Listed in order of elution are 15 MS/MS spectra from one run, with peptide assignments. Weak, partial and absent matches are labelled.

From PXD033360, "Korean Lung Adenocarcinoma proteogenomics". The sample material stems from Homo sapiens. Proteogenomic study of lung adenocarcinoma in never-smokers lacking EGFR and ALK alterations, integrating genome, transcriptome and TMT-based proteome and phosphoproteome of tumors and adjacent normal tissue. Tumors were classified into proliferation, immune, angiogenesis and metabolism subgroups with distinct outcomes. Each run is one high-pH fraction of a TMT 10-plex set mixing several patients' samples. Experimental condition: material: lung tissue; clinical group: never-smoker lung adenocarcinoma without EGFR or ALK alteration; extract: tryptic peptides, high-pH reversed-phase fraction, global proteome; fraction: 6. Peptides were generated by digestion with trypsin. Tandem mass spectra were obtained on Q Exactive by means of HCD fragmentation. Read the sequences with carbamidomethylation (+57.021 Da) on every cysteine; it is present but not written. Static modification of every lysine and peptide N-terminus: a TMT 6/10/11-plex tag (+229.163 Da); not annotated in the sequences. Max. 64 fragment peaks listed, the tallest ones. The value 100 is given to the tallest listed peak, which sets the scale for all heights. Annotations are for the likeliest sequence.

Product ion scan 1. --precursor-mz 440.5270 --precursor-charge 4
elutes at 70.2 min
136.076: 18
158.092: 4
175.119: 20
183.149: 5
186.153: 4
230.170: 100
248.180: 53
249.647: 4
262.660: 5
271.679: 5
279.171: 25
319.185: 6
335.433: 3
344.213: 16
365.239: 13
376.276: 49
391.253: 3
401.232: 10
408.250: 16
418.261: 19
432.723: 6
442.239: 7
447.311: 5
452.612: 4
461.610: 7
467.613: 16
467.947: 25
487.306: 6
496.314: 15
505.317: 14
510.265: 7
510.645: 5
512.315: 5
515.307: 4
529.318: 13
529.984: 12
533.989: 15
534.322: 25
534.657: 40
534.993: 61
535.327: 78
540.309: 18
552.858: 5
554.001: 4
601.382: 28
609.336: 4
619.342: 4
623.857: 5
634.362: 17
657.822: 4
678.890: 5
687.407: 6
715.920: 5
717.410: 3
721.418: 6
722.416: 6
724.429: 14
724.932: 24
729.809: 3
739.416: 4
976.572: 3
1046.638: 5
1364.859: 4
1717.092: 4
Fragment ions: 376.276 [y1]; 505.317 [y2]; 634.362 [y3]; 496.314 [y4(2+)]; 552.858 [y5(2+)]; 601.382 [y6(2+)]; 344.213 [b1]; 401.232 [b2]; 279.171 [b3(2+)]; 461.610 [b8(3+)]; 487.306 [y2-H2O]; 540.309 [b3-NH3]; 319.185 [b4-NH3(2+)]; 230.170 [whole tag]
Proposed sequence: NGRPLKEEK at M+1
Conf.: very strong

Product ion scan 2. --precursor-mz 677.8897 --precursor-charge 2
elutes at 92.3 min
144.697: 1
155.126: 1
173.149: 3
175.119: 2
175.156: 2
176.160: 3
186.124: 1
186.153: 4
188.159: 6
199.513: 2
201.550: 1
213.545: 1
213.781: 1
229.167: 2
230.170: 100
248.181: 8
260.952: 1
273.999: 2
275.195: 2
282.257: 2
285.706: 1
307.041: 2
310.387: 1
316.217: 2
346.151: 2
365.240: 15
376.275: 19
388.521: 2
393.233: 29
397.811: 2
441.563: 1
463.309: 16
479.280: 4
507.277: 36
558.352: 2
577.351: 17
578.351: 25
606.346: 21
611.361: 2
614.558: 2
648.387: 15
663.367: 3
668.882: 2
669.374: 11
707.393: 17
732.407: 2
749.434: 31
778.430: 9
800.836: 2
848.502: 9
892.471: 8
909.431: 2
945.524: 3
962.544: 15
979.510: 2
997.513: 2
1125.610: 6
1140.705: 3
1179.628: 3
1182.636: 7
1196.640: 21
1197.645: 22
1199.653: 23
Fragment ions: 376.275 [y1]; 463.309 [y2]; 577.351 [y3]; 648.387 [y4]; 749.434 [y5]; 848.502 [y6]; 962.544 [y7]; 393.233 [b1]; 507.277 [b2]; 606.346 [b3]; 707.393 [b4]; 778.430 [b5]; 892.471 [b6]; 979.510 [b7]; 732.407 [y5-NH3]; 945.524 [y7-NH3]; 365.240 [a1]; 479.280 [a2]; 578.351 [a3]; 668.882 [precursor-H2O(2+)]; 669.374 [precursor-NH3(2+)]; 230.170 [whole tag]
Proposed sequence: YNVTANSK
Conf.: very strong

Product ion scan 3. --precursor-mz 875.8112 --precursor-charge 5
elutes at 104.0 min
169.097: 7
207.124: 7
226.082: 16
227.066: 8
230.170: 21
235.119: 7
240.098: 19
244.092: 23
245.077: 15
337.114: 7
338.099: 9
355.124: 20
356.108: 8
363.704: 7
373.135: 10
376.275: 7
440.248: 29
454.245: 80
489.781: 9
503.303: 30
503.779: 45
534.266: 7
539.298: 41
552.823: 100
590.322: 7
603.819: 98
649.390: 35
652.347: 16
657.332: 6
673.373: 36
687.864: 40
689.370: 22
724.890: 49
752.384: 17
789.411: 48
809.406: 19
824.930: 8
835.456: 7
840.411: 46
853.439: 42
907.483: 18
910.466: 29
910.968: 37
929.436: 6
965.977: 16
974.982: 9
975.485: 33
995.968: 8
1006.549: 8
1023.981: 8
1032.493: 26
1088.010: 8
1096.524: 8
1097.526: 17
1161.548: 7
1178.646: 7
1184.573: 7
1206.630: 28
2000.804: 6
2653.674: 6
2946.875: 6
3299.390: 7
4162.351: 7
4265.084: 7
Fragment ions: 376.275 [y1]; 649.390 [y4]; 835.456 [y6]; 552.823 [y8(2+)]; 689.370 [y11(2+)]; 724.890 [y12(2+)]; 789.411 [y13(2+)]; 824.930 [y14(2+)]; 853.439 [y15(2+)]; 910.466 [y16(2+)]; 974.982 [y17(2+)]; 1032.493 [y18(2+)]; 1096.524 [y19(2+)]; 965.977 [y17-H2O(2+)]; 1023.981 [y18-NH3(2+)]; 1088.010 [y19-NH3(2+)]; 673.373 [b5-CH4SO]; 907.483 [b7-CH4SO]; 1006.549 [b8-CH4SO]; 1206.630 [b10-CH4SO]; 355.124 [ENE-H2O internal]; 373.135 [ENE internal]; 534.266 [PHVAE internal]; 230.170 [whole tag]; 910.968 [y16(2+) iso1]; 975.485 [y17(2+) iso1]
Proposed sequence: TAM[Oxidation]STPHVAEPAENEQDEQDENGAEASADLRADAMAK at M+1
Conf.: moderate

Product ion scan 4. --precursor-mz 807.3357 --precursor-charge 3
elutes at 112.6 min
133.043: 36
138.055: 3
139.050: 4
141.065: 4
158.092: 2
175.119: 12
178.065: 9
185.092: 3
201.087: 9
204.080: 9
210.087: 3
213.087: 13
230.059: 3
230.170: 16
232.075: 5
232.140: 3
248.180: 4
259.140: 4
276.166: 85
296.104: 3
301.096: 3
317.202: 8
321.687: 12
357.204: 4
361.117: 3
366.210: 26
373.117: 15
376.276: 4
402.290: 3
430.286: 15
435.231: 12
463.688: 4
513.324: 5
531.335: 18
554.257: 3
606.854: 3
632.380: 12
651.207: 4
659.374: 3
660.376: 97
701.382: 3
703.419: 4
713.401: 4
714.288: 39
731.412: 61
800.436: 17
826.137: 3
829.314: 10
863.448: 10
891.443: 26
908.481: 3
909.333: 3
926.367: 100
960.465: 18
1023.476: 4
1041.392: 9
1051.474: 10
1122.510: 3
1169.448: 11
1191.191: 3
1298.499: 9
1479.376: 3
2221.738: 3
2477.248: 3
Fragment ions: 175.119 [y1]; 276.166 [y2]; 554.257 [y4]; 714.288 [y5]; 829.314 [y6]; 926.367 [y7]; 463.688 [y7(2+)]; 1041.392 [y8]; 1169.448 [y10]; 1298.499 [y11]; 317.202 [b1]; 430.286 [b2]; 531.335 [b3]; 660.376 [b4]; 731.412 [b5]; 891.443 [b6]; 1051.474 [b7]; 1122.510 [b8]; 158.092 [y1-NH3]; 259.140 [y2-NH3]; 909.333 [y7-NH3]; 513.324 [b3-H2O]; 713.401 [b5-H2O]; 402.290 [a2]; 632.380 [a4]; 703.419 [a5]; 863.448 [a6]; 1023.476 [a7]; 185.092 [DP-CO internal]; 201.087 [EA internal]; 204.080 [AC-CO internal]; 213.087 [DP internal]; 232.075 [AC internal]; 361.117 [EAC internal]; 373.117 [PDC internal]; 651.207 [PDCYD internal]; 133.043 [imm C(cam)]; 230.170 [whole tag]
Proposed sequence: SLTEACCAEGADPDCYDTR
Conf.: very strong

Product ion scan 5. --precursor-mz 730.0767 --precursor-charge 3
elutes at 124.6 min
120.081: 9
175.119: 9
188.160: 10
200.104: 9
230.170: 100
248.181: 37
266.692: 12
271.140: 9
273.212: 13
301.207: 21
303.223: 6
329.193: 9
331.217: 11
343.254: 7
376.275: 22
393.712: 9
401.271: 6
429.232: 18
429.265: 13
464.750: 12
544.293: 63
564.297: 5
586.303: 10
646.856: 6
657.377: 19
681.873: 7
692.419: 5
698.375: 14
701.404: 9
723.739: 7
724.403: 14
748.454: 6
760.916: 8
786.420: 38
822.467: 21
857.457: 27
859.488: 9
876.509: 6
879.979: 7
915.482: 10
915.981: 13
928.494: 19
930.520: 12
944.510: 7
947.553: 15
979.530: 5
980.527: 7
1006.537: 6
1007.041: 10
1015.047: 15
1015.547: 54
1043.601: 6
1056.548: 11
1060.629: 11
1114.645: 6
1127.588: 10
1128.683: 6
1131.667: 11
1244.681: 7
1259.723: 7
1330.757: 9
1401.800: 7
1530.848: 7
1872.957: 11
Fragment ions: 376.275 [y1]; 266.692 [y2(2+)]; 748.454 [y4]; 876.509 [y5]; 947.553 [y6]; 1060.629 [y7]; 1131.667 [y8]; 1259.723 [y9]; 1330.757 [y10]; 1401.800 [y11]; 701.404 [y11(2+)]; 1530.848 [y12]; 822.467 [y13(2+)]; 879.979 [y14(2+)]; 301.207 [b1]; 429.265 [b2]; 544.293 [b3]; 657.377 [b4]; 786.420 [b5]; 857.457 [b6]; 928.494 [b7]; 1056.548 [b8]; 1127.588 [b9]; 859.488 [y5-NH3]; 930.520 [y6-NH3]; 1043.601 [y7-NH3]; 1114.645 [y8-NH3]; 273.212 [a1]; 401.271 [a2]; 723.739 [precursor-H2O(3+)]; 200.104 [AQ internal]; 271.140 [AAQ internal]; 230.170 [whole tag]
Proposed sequence: AQDLEAAQALAQSERK at M+1
Conf.: very strong

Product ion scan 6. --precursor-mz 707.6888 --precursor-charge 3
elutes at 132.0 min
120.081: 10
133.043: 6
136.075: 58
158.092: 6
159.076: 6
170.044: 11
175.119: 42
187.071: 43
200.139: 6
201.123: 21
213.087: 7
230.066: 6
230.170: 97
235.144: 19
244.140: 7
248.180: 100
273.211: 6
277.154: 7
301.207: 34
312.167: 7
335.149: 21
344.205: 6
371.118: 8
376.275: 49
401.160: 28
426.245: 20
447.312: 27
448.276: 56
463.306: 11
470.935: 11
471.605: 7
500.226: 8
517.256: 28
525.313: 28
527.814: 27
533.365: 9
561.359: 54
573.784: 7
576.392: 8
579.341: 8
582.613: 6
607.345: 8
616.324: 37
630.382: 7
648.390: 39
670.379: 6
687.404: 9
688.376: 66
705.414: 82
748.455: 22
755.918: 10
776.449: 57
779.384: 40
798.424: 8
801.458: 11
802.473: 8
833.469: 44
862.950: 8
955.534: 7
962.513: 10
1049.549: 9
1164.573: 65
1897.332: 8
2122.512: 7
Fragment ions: 175.119 [y1]; 335.149 [y2]; 301.207 [b1]; 448.276 [b2]; 561.359 [b3]; 648.390 [b4]; 705.414 [b5]; 776.449 [b6]; 833.469 [b7]; 962.513 [b8]; 1049.549 [b9]; 1164.573 [b10]; 158.092 [y1-NH3]; 517.256 [y4-CH4SO]; 616.324 [y5-CH4SO]; 779.384 [y6-CH4SO]; 630.382 [b4-H2O]; 687.404 [b5-H2O]; 273.211 [a1]; 533.365 [a3]; 748.455 [a6]; 159.076 [GE-CO internal]; 187.071 [GE internal]; 201.123 [IS internal]; 277.154 [IY internal]; 120.081 [imm F]; 133.043 [imm C(cam)]; 136.075 [imm Y]; 230.170 [whole tag]
Proposed sequence: AFISGAGESDIYVVM[Oxidation]CR at M+1
Conf.: strong

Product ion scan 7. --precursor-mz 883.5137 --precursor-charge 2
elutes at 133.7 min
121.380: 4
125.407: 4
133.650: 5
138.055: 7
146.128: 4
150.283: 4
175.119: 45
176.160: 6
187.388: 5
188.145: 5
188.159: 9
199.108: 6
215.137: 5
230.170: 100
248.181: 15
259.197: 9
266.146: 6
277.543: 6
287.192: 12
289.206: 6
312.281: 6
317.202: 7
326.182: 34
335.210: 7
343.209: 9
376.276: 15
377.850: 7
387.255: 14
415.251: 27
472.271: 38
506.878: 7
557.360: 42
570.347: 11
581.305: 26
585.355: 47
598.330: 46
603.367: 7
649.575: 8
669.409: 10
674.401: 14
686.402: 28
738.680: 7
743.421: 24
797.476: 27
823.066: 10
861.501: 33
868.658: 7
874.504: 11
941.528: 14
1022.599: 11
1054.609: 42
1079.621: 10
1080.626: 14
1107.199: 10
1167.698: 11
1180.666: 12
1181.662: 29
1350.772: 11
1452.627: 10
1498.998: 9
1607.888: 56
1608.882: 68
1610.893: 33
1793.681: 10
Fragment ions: 175.119 [y1]; 343.209 [y3]; 598.330 [y6]; 1022.599 [y10]; 1079.621 [y11]; 1180.666 [y12]; 1350.772 [y14]; 287.192 [b1]; 415.251 [b2]; 472.271 [b3]; 585.355 [b4]; 686.402 [b5]; 743.421 [b6]; 941.528 [b8]; 1054.609 [b9]; 1167.698 [b10]; 326.182 [y3-NH3]; 581.305 [y6-NH3]; 259.197 [a1]; 387.255 [a2]; 557.360 [a4]; 874.504 [precursor-NH3(2+)]; 199.108 [PT internal]; 215.137 [LT internal]; 230.170 [whole tag]; 1080.626 [y11 iso1]; 1181.662 [y12 iso1]
Proposed sequence: GQGLTGPTLLPGTPAR at M+1
Conf.: very strong

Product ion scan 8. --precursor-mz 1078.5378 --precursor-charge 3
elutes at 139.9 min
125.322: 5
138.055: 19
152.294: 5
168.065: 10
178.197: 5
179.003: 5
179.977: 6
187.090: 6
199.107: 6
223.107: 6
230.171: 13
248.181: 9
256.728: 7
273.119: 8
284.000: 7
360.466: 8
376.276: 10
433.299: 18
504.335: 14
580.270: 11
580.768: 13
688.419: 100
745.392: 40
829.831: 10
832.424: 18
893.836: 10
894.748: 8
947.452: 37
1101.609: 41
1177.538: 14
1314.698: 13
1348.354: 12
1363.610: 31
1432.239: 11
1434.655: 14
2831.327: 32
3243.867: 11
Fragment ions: 376.276 [y1]; 433.299 [y2]; 504.335 [y3]; 688.419 [y5]; 1101.609 [y9]; 745.392 [b5]; 832.424 [b6]; 947.452 [b7]; 1177.538 [b9]; 1363.610 [b11]; 1434.655 [b12]; 199.107 [PT internal]; 273.119 [SGQ internal]; 230.171 [whole tag]
Proposed sequence: EEGSLSDTEADAVSGQLPDPTTNPSAGK at M+2
Conf.: strong

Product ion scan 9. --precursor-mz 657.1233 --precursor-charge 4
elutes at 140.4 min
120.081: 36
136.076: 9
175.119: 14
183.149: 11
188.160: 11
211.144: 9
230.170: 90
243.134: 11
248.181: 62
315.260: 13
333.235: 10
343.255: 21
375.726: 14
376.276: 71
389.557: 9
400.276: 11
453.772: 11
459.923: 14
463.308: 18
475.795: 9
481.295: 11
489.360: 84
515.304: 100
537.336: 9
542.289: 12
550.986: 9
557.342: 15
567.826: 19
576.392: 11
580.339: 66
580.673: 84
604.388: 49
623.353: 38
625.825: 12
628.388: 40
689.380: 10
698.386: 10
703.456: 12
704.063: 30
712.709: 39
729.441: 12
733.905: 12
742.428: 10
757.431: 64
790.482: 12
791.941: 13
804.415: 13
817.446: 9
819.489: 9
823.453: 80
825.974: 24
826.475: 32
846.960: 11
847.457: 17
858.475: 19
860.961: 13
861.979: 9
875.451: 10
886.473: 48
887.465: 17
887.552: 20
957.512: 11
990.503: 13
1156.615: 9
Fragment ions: 376.276 [y1]; 489.360 [y2]; 604.388 [y3]; 703.456 [y4]; 790.482 [y5]; 481.295 [y10(3+)]; 580.339 [y13(3+)]; 623.353 [y14(3+)]; 704.063 [y16(3+)]; 343.255 [b1]; 400.276 [b2]; 515.304 [b3]; 628.388 [b4]; 757.431 [b5]; 886.473 [b6]; 957.512 [b7]; 542.289 [b12(3+)]; 712.709 [b17(3+)]; 825.974 [y12-NH3(2+)]; 804.415 [b12-NH3(2+)]; 860.961 [b13-NH3(2+)]; 315.260 [a1]; 858.475 [a6]; 183.149 [LP-CO internal]; 211.144 [LP internal]; 243.134 [LE internal]; 230.170 [whole tag]; 580.673 [y13(3+) iso1]; 826.475 [y12-NH3(2+) iso1]
Proposed sequence: LGDLEEAPERERLPSVDLK at M+1
Conf.: very strong

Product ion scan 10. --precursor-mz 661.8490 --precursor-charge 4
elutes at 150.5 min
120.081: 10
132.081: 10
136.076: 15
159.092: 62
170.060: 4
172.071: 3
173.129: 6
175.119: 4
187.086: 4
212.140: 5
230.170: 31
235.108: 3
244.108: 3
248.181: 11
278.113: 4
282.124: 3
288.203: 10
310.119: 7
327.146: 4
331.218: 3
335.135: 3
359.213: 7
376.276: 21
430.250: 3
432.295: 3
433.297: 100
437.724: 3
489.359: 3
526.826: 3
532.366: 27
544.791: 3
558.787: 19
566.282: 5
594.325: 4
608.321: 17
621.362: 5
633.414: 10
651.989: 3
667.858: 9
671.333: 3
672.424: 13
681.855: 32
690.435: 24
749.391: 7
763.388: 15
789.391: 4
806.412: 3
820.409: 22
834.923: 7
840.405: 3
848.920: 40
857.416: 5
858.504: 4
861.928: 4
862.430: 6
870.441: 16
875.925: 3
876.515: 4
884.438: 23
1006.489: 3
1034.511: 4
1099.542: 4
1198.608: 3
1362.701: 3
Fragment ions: 376.276 [y1]; 433.297 [y2]; 532.366 [y3]; 633.414 [y4]; 690.435 [y5]; 876.515 [y6]; 359.213 [b1]; 430.250 [b2]; 437.724 [b6(2+)]; 558.787 [b8(2+)]; 608.321 [b9(2+)]; 1362.701 [b10]; 681.855 [b10(2+)]; 763.388 [b11(2+)]; 820.409 [b12(2+)]; 848.920 [b13(2+)]; 884.438 [b14(2+)]; 672.424 [y5-H2O]; 858.504 [y6-H2O]; 857.416 [b6-NH3]; 1099.542 [b8-NH3]; 1198.608 [b9-NH3]; 840.405 [b13-NH3(2+)]; 875.925 [b14-NH3(2+)]; 331.218 [a1]; 172.071 [NG internal]; 244.108 [WG internal]; 278.113 [YN internal]; 335.135 [YNG internal]; 120.081 [imm F]; 136.076 [imm Y]; 159.092 [imm W]; 230.170 [whole tag]
Proposed sequence: EACAGRLEVFYNGAWGTVGK at M+1
Conf.: very strong

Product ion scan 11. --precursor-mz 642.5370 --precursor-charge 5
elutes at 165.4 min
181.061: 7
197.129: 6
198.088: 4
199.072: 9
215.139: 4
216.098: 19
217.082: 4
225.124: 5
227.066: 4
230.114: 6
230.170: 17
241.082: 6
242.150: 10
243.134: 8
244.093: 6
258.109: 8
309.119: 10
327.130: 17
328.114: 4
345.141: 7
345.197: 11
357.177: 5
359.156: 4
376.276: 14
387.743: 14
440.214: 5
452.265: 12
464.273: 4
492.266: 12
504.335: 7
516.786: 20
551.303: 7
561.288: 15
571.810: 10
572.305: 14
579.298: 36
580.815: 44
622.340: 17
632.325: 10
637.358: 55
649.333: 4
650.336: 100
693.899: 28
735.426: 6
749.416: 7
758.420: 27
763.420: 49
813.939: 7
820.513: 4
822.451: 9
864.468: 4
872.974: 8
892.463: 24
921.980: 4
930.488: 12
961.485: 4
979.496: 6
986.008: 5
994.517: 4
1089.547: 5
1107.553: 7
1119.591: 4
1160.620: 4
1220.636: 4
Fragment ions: 376.276 [y1]; 504.335 [y2]; 387.743 [y4(2+)]; 452.265 [y5(2+)]; 516.786 [y6(2+)]; 1160.620 [y7]; 580.815 [y7(2+)]; 637.358 [y8(2+)]; 693.899 [y9(2+)]; 758.420 [y10(2+)]; 822.451 [y11(2+)]; 872.974 [y12(2+)]; 930.488 [y13(2+)]; 994.517 [y14(2+)]; 345.197 [b1]; 492.266 [b2]; 579.298 [b3]; 650.336 [b4]; 763.420 [b5]; 892.463 [b6]; 979.496 [b7]; 1107.553 [b8]; 1220.636 [b9]; 571.810 [y7-H2O(2+)]; 572.305 [y7-NH3(2+)]; 749.416 [y10-H2O(2+)]; 813.939 [y11-NH3(2+)]; 864.468 [y12-NH3(2+)]; 921.980 [y13-NH3(2+)]; 986.008 [y14-NH3(2+)]; 561.288 [b3-H2O]; 632.325 [b4-H2O]; 961.485 [b7-H2O]; 1089.547 [b8-H2O]; 464.273 [a2]; 551.303 [a3]; 622.340 [a4]; 735.426 [a5]; 198.088 [SQ-H2O internal]; 199.072 [ES-H2O internal]; 215.139 [LE-CO internal]; 216.098 [SQ internal]; 217.082 [ES internal]; 225.124 [LE-H2O internal]; 230.114 [TQ internal]; 242.150 [QL internal]; 243.134 [LE internal]; 244.093 [QD internal]; 258.109 [QE internal]; 327.130 [ESQ-H2O internal]; 345.141 [ESQ internal]; 357.177 [LQD internal]; 359.156 [TQE internal]; 230.170 [whole tag]
Proposed sequence: DFSALESQLQDTQELLQEENRQK at M+1
Conf.: very strong

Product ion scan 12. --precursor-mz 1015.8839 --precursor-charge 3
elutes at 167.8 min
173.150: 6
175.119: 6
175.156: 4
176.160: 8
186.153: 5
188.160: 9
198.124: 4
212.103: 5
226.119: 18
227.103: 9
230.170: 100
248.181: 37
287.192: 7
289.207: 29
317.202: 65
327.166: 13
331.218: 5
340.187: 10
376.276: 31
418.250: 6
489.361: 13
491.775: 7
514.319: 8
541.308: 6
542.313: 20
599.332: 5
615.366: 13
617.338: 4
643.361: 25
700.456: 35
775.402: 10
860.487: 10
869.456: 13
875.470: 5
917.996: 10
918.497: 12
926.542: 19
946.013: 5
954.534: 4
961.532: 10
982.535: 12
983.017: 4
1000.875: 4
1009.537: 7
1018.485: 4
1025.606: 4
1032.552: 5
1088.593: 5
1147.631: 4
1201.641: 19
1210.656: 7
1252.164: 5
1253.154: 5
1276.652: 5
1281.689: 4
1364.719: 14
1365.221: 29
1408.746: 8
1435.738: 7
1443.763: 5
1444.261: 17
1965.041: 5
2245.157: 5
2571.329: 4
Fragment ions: 376.276 [y1]; 489.361 [y2]; 700.456 [y4]; 860.487 [y5]; 961.532 [y6]; 1276.652 [y8]; 917.996 [y13(2+)]; 1088.593 [y16(2+)]; 1201.641 [y18(2+)]; 1252.164 [y19(2+)]; 1364.719 [y21(2+)]; 317.202 [b1]; 542.313 [b3]; 643.361 [b4]; 869.456 [b6]; 982.535 [b7]; 1210.656 [b9]; 1281.689 [b10]; 289.207 [a1]; 514.319 [a3]; 615.366 [a4]; 1009.537 [precursor-H2O(3+)]; 198.124 [PQ-CO internal]; 212.103 [PN internal]; 226.119 [PQ internal]; 227.103 [PE internal]; 327.166 [PQT internal]; 340.187 [PEL internal]; 230.170 [whole tag]; 918.497 [y13(2+) iso1]; 1365.221 [y21(2+) iso1]
Proposed sequence: SPQTPELVEALAFREWTCPNLK at M+1
Conf.: very strong

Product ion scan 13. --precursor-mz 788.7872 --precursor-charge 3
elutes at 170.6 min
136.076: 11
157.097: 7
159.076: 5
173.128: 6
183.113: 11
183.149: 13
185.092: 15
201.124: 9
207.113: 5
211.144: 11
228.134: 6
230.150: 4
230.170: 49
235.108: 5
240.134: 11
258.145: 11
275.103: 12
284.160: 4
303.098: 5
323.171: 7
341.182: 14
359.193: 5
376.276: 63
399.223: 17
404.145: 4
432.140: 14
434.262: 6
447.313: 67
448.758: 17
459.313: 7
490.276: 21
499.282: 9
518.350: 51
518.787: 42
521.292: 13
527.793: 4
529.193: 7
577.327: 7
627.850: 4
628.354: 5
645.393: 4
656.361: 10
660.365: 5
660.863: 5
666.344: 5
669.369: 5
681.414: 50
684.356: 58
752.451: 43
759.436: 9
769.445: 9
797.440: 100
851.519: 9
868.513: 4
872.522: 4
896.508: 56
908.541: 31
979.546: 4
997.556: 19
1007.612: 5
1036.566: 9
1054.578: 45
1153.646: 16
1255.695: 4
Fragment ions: 376.276 [y1]; 447.313 [y2]; 518.350 [y3]; 681.414 [y4]; 752.451 [y5]; 851.519 [y6]; 908.541 [y7]; 1007.612 [y8]; 434.262 [b2]; 521.292 [b3]; 684.356 [b4]; 797.440 [b5]; 896.508 [b6]; 997.556 [b7]; 1054.578 [b8]; 1153.646 [b9]; 666.344 [b4-H2O]; 979.546 [b7-H2O]; 1036.566 [b8-H2O]; 656.361 [a4]; 769.445 [a5]; 868.513 [a6]; 157.097 [GV internal]; 159.076 [TG internal]; 173.128 [VT-CO internal]; 183.113 [VT-H2O internal]; 201.124 [VT internal]; 207.113 [FS-CO internal]; 228.134 [GVA internal]; 235.108 [FS internal]; 240.134 [VTG-H2O internal]; 258.145 [VTG internal]; 359.193 [TGVT internal]; 136.076 [imm Y]; 230.170 [whole tag]
Proposed sequence: GFSYLVTGVTTVGVAYAAK at M+2
Conf.: very strong

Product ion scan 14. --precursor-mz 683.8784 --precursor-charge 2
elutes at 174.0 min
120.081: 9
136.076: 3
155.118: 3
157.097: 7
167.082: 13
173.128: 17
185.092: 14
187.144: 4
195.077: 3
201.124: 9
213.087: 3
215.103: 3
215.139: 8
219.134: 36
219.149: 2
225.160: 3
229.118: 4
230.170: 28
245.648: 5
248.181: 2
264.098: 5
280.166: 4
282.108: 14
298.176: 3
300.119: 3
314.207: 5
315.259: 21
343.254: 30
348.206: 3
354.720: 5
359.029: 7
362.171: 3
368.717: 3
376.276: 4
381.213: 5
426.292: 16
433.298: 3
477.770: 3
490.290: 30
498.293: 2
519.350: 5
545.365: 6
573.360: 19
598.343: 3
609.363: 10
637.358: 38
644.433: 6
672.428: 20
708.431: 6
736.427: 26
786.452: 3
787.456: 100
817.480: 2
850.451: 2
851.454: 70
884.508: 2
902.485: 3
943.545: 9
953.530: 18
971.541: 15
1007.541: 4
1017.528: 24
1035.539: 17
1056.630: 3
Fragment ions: 219.134 [y2]; 343.254 [b1]; 490.290 [b2]; 637.358 [b3]; 736.427 [b4]; 851.454 [b5]; 1035.539 [b7]; 201.124 [y2-H2O]; 314.207 [y3-H2O]; 498.293 [y5-H2O]; 426.292 [b2-CH4SO]; 573.360 [b3-CH4SO]; 672.428 [b4-CH4SO]; 787.456 [b5-CH4SO]; 884.508 [b6-CH4SO]; 971.541 [b7-CH4SO]; 1017.528 [b7-H2O]; 315.259 [a1]; 609.363 [a3]; 708.431 [a4]; 1007.541 [a7]; 157.097 [PS-CO internal]; 167.082 [PS-H2O internal]; 185.092 [PS internal]; 187.144 [LT-CO internal]; 213.087 [DP internal]; 215.103 [VD internal]; 215.139 [LT internal]; 280.166 [PSL-H2O internal]; 282.108 [DPS-H2O internal]; 298.176 [PSL internal]; 300.119 [DPS internal]; 362.171 [FVD internal]; 120.081 [imm F]; 230.170 [whole tag]
Proposed sequence: IM[Oxidation]FVDPSLTV
Conf.: very strong

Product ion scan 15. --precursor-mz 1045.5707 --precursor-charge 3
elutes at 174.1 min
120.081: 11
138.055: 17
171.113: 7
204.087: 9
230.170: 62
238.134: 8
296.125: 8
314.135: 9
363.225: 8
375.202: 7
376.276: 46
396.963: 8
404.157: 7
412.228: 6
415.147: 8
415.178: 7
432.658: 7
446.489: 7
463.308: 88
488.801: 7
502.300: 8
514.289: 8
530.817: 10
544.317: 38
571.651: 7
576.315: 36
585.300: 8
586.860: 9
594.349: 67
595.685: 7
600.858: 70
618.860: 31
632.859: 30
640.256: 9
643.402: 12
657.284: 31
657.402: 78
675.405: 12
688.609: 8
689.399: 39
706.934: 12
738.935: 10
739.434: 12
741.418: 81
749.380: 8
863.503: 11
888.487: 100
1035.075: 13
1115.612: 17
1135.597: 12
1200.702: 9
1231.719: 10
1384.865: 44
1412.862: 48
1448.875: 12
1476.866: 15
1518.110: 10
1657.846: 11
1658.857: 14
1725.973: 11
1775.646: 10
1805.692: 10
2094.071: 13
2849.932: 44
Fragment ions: 376.276 [y1]; 463.308 [y2]; 594.349 [y3]; 741.418 [y4]; 888.487 [y5]; 1115.612 [y7]; 1657.846 [y12]; 576.315 [b7(2+)]; 632.859 [b8(2+)]; 689.399 [b9(2+)]; 1476.866 [b10]; 738.935 [b10(2+)]; 1412.862 [b10-CH4SO]; 1448.875 [a10]; 296.125 [PTD-H2O internal]; 314.135 [PTD internal]; 375.202 [NIF internal]; 657.284 [PTDTQN internal]; 120.081 [imm F]; 230.170 [whole tag]; 739.434 [b10(2+) iso1]; 1658.857 [y12 iso1]
Proposed sequence: FNRPFLM[Oxidation]IIVPTDTQNIFFMSK at M+1
Conf.: strong